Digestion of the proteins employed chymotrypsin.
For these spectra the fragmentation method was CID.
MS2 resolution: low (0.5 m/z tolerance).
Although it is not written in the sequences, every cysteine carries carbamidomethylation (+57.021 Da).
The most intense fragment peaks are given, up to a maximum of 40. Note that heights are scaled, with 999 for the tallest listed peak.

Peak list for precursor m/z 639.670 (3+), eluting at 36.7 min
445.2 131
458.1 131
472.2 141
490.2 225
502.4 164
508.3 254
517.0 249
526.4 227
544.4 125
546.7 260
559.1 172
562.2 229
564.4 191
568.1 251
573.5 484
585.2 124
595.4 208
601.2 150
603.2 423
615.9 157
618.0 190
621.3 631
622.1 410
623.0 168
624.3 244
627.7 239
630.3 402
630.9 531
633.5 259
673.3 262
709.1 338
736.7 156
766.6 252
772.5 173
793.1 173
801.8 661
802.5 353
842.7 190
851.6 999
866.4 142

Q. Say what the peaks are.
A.
  445.2 y5+
  458.1 y9++
  502.4 b9++
  526.4 y10++ or y6-H2O+
  544.4 y6+
  559.1 b10++
  673.3 y7+
  709.1 y13++
  766.6 y14++
  772.5 b14++
  801.8 y15++
  851.6 y16++
  866.4 b8+

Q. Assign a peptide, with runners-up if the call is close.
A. SQVADHLDHIKEVAGARA
Assignment confidence: confident, 99%

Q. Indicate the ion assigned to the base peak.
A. The ion y16++ accounts for m/z 851.6: the last 16 residues (VADHLDHIKEVAGARA), charge 2+.

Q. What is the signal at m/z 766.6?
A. The signal at m/z 766.6 corresponds to y14++, namely the last 14 residues (DHLDHIKEVAGARA), charge 2+.